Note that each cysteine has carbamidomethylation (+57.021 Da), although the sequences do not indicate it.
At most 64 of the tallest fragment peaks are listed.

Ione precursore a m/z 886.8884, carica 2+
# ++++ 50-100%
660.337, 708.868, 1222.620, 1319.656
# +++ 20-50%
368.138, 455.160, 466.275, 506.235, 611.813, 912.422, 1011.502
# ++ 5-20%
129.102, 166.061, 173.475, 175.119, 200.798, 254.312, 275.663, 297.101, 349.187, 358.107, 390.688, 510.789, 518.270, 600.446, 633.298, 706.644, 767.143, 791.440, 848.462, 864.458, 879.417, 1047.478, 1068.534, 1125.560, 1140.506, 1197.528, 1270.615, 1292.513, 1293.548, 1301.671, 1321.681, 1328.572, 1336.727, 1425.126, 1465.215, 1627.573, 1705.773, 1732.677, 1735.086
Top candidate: (+27.99)-HMALDMGNEIDTQNR (less likely, 35%); else none of these (more likely than not, 65%)
Ions assigned: b1 (166.061); y1 (175.119); b2 (297.101); b3 (368.138); y4 (518.270); y5 (633.298)

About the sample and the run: Biological source: Mus musculus. Conditions of this sample: strain: CD-1 IGS. The proteins had been digested by trypsin. Data were collected on Orbitrap Fusion.